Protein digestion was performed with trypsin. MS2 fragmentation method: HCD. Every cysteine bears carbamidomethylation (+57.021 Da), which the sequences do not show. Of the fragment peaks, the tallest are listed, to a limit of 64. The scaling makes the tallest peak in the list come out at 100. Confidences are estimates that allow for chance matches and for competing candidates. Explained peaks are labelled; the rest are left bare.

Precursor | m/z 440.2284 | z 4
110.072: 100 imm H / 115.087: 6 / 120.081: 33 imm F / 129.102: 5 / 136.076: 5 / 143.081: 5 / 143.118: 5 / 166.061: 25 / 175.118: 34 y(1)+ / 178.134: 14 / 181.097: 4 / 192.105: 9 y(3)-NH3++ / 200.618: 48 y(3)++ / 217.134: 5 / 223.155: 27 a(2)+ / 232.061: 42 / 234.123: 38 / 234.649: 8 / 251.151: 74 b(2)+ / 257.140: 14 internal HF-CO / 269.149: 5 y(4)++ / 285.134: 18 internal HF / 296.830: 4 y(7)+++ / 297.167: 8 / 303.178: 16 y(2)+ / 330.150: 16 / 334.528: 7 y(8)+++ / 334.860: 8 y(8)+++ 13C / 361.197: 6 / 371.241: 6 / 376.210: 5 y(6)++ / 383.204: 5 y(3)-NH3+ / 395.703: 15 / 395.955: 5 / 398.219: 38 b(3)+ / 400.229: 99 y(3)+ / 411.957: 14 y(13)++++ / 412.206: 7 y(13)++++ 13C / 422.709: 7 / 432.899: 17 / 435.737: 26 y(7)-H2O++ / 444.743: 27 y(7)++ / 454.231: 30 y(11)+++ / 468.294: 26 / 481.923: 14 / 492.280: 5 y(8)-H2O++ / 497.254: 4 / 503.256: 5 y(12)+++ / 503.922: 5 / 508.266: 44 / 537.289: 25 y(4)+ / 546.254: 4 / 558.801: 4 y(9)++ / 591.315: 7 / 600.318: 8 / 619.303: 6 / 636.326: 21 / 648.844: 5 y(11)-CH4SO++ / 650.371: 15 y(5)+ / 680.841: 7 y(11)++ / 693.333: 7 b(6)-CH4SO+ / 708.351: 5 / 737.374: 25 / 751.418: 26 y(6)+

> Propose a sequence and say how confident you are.
LHFPM[Oxidation]DIHTLHPQR (0.99)